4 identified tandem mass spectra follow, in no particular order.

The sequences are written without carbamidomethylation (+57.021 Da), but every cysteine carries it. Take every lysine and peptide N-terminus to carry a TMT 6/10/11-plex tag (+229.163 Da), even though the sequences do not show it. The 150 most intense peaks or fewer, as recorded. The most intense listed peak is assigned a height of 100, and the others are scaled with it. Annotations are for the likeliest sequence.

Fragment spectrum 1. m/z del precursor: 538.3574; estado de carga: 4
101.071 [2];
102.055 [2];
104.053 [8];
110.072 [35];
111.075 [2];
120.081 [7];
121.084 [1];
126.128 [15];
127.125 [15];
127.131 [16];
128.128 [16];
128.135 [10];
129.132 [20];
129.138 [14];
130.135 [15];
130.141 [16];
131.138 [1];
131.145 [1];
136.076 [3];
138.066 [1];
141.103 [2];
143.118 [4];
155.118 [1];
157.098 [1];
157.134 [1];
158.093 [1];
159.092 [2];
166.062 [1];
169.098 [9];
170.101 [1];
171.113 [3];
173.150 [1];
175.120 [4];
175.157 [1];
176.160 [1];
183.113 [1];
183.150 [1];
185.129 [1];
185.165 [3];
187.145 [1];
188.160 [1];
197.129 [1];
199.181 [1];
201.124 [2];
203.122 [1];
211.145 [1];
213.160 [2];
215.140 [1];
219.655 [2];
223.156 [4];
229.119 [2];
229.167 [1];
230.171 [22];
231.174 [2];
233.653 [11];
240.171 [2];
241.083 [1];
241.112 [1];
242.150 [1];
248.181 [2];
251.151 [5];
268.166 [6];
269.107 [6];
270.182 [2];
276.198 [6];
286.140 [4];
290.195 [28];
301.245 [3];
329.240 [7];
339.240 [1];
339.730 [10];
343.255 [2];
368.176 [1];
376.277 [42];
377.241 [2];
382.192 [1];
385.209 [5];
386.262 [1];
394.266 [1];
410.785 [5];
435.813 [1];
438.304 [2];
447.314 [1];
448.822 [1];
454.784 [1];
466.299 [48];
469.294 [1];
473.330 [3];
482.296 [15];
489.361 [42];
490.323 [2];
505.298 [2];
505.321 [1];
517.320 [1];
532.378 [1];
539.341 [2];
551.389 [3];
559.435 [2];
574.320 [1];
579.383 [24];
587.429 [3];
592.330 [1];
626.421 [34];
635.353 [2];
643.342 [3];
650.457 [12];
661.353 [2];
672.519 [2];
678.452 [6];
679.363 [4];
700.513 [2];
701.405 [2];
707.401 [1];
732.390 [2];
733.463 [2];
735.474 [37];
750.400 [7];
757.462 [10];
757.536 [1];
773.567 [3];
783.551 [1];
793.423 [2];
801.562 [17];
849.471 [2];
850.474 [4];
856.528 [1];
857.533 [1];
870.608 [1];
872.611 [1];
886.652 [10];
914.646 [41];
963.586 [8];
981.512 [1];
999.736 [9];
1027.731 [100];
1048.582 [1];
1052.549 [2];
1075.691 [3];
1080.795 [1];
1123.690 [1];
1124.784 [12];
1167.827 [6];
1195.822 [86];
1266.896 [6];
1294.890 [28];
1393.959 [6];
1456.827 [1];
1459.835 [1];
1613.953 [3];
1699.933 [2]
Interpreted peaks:
- 376.277: y1
- 489.361: y2
- 626.421: y3
- 757.462: y4
- 856.528: y5
- 1123.690: y8
- 587.429: b1
- 700.513: b2
- 801.562: b3
- 914.646: b4
- 1027.731: b5
- 1124.784: b6
- 1195.822: b7
- 1294.890: b8
- 1393.959: b9
- 783.551: b3-H2O
- 448.822: b4-H2O²⁺
- 559.435: a1
- 672.519: a2
- 773.567: a3
- 886.652: a4
- 999.736: a5
- 1167.827: a7
- 1266.896: a8
- 141.103: int. PA-CO
- 143.118: int. AV-CO
- 169.098: int. PA
- 171.113: int. AV
- 183.150: int. LP-CO
- 187.145: int. LT-CO
- 197.129: int. LT-H2O
- 211.145: int. LP
- 215.140: int. LT
- 223.156: int. HL-CO
- 241.112: int. MH-CO
- 251.151: int. HL
- 268.166: int. PAV
- 269.107: int. MH
- 270.182: int. AVV
- 368.176: int. VMH
- 382.192: int. MHL
- 104.053: Imm-M
- 110.072: Imm-H
- 230.171: cleaved tag
- 126.128: reporter ion
- 127.125: reporter ion
- 127.131: reporter ion
- 128.128: reporter ion
- 128.135: reporter ion
- 129.132: reporter ion
- 129.138: reporter ion
- 130.135: reporter ion
- 130.141: reporter ion
- 131.138: reporter ion
- 131.145: reporter ion
- 111.075: Imm-H isotope
- 170.101: int. PA isotope
- 231.174: cleaved tag isotope
Rank 1: KLTLLPAVVMHLK
Reliability: 0.99
PTMs: only the fixed ones; Taxon: Homo sapiens

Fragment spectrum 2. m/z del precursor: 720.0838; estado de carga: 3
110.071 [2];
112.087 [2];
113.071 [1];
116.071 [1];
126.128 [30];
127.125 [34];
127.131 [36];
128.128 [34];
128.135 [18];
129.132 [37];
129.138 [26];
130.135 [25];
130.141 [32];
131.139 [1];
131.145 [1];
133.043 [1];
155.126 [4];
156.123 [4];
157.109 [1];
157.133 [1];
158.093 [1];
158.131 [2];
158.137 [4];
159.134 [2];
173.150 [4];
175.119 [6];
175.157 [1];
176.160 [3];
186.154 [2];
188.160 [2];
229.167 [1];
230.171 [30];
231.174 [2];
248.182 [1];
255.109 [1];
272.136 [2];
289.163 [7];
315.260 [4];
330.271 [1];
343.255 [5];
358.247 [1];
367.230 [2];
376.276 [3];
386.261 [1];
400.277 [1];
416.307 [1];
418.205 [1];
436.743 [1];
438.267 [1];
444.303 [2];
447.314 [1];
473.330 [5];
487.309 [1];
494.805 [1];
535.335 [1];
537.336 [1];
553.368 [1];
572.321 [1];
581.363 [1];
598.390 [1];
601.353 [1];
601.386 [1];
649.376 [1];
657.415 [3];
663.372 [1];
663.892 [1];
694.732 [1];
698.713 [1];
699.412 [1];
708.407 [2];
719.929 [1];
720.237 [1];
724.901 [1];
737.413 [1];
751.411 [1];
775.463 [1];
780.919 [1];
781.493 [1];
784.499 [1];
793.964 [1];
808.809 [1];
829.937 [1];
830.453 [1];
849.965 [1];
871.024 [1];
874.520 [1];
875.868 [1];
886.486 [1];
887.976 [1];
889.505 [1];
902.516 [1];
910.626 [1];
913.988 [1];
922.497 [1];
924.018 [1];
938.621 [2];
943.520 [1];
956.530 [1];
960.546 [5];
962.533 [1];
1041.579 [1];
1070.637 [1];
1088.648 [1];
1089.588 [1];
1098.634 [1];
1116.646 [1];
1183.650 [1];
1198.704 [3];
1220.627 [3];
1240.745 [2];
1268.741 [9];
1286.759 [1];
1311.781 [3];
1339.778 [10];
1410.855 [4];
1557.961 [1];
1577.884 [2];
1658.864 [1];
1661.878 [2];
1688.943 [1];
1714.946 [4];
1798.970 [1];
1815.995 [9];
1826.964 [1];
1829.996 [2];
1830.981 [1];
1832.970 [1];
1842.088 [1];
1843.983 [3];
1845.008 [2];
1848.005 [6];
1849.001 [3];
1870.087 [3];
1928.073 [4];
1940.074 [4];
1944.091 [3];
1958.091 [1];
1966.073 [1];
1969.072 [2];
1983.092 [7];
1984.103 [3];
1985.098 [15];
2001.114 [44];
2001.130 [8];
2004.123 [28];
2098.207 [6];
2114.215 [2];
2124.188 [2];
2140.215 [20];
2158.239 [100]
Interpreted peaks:
- 175.119: y1
- 289.163: y2
- 418.205: y3
- 775.463: y4
- 889.505: y5
- 960.546: y6
- 1089.588: y7
- 1220.627: y8
- 1577.884: y9
- 1714.946: y10
- 572.321: y10³⁺
- 1815.995: y11
- 343.255: b1
- 444.303: b2
- 581.363: b3
- 938.621: b4
- 535.335: b5²⁺
- 1198.704: b6
- 871.024: b9²⁺
- 1870.087: b10
- 157.109: y1-H2O
- 158.093: y1-NH3
- 272.136: y2-NH3
- 436.743: y5-NH3²⁺
- 943.520: y6-NH3
- 1798.970: y11-NH3
- 315.260: a1
- 416.307: a2
- 553.368: a3
- 910.626: a4
- 1842.088: a10
- 2158.239: prec
- 110.071: Imm-H
- 112.087: Imm-R-NH3
- 230.171: cleaved tag
- 126.128: reporter ion
- 127.125: reporter ion
- 127.131: reporter ion
- 128.128: reporter ion
- 128.135: reporter ion
- 129.132: reporter ion
- 129.138: reporter ion
- 130.135: reporter ion
- 130.141: reporter ion
- 131.139: reporter ion
- 131.145: reporter ion
- 231.174: cleaved tag isotope
Rank 1: LTHKMEANKENR
Reliability: 0.90
PTMs: only the fixed ones; Taxon: Homo sapiens

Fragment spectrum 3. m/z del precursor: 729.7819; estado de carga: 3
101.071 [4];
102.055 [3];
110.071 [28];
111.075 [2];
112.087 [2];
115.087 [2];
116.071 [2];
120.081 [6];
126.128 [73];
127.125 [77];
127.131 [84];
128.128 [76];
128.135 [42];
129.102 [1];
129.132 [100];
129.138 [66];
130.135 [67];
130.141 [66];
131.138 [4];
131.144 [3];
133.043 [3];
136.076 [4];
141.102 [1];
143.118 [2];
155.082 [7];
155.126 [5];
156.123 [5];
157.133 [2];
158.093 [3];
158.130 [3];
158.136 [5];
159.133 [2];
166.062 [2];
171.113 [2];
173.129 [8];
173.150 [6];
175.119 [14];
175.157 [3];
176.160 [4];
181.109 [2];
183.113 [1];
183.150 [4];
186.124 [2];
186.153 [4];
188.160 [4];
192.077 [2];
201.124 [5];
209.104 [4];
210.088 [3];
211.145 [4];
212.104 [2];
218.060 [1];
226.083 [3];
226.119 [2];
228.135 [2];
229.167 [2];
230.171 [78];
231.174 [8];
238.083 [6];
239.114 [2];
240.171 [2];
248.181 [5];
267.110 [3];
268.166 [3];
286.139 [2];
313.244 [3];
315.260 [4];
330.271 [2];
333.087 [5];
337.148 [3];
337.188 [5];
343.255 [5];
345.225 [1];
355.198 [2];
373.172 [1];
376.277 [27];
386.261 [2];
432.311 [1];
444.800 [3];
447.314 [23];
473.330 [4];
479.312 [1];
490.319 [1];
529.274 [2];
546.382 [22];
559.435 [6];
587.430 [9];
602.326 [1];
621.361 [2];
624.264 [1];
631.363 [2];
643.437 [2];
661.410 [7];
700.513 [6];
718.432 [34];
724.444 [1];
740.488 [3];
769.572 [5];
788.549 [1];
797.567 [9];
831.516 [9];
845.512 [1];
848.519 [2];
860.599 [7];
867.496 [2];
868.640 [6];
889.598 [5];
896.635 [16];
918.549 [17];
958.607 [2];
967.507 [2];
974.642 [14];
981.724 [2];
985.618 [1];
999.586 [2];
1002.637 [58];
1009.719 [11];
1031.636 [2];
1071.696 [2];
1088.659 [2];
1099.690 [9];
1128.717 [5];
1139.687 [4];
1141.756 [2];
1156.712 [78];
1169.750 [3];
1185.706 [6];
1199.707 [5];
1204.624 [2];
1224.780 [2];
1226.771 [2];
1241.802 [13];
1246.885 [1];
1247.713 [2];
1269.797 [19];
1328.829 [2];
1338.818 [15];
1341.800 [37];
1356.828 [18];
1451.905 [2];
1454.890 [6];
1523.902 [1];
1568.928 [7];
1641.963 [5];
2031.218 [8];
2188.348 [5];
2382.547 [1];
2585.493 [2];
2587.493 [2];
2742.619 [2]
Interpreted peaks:
- 376.277: y1
- 447.314: y2
- 546.382: y3
- 661.410: y4
- 718.432: y5
- 831.516: y6
- 918.549: y7
- 1031.636: y8
- 1088.659: y9
- 1185.706: y10
- 343.255: b1
- 700.513: b2
- 444.800: b4²⁺
- 1002.637: b5
- 1099.690: b6
- 1156.712: b7
- 1269.797: b8
- 1356.828: b9
- 1641.963: b12
- 985.618: b5-NH3
- 1139.687: b7-NH3
- 1338.818: b9-H2O
- 1451.905: b10-H2O
- 315.260: a1
- 974.642: a5
- 1071.696: a6
- 1128.717: a7
- 1241.802: a8
- 1328.829: a9
- 143.118: int. GI-CO
- 155.082: int. PG
- 171.113: int. GI
- 173.129: int. IS-CO
- 183.113: int. IS-H2O
- 201.124: int. IS
- 212.104: int. NP
- 268.166: int. PGI
- 286.139: int. IGD
- 355.198: int. PGIS
- 373.172: int. SIGD
- 230.171: cleaved tag
- 126.128: reporter ion
- 127.125: reporter ion
- 127.131: reporter ion
- 128.128: reporter ion
- 128.135: reporter ion
- 129.132: reporter ion
- 129.138: reporter ion
- 130.135: reporter ion
- 130.141: reporter ion
- 131.138: reporter ion
- 131.144: reporter ion
- 231.174: cleaved tag isotope
Rank 1: IKSTNPGISIGDVAK
Reliability: 0.99
PTMs: only the fixed ones; Taxon: Homo sapiens

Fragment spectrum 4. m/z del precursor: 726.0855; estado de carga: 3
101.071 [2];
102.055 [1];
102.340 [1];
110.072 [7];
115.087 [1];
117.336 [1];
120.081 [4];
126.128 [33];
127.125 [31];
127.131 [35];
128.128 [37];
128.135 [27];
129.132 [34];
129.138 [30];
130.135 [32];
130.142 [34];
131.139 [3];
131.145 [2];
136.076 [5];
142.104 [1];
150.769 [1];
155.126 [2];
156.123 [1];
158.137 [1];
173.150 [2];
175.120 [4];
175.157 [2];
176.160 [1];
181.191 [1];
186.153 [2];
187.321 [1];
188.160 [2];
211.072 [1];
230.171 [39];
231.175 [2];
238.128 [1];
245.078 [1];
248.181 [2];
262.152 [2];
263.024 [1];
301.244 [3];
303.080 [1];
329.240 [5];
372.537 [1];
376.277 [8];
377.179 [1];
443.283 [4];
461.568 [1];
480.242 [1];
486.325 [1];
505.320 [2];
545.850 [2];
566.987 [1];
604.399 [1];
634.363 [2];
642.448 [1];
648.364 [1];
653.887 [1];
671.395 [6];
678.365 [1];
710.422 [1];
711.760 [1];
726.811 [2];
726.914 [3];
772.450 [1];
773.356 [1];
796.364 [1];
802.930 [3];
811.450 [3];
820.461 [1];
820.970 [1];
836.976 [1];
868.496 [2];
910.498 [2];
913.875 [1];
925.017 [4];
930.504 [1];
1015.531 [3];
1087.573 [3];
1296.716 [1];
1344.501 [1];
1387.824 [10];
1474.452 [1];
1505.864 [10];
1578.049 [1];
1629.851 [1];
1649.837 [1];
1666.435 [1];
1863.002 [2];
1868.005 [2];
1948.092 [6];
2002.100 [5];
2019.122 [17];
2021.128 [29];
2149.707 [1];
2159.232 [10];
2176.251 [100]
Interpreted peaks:
- 376.277: y1
- 505.320: y2
- 634.363: y3
- 545.850: y5²⁺
- 1505.864: y9
- 329.240: b1
- 443.283: b2
- 671.395: b4
- 1015.531: b7
- 301.244: a1
- 2176.251: prec
- 101.071: Imm-Q
- 102.055: Imm-E
- 230.171: cleaved tag
- 126.128: reporter ion
- 127.125: reporter ion
- 127.131: reporter ion
- 128.128: reporter ion
- 128.135: reporter ion
- 129.132: reporter ion
- 129.138: reporter ion
- 130.135: reporter ion
- 130.142: reporter ion
- 131.139: reporter ion
- 131.145: reporter ion
- 231.175: cleaved tag isotope
Rank 1: VNLDSEQAVKEEK
Reliability: 0.90
PTMs: only the fixed ones; Taxon: Homo sapiens

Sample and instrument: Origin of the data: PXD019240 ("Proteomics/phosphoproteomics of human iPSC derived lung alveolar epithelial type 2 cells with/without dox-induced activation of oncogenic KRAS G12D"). organism=Homo sapiens. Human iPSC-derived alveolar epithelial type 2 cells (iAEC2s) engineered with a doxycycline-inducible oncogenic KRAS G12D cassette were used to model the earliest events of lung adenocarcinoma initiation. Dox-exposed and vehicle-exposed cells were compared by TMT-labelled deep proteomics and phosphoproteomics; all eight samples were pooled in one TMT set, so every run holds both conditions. Protein digestion was performed with trypsin. The mass spectrometer used for acquisition was Q Exactive HF-X. Note that fragments of known charge are reported as if singly charged.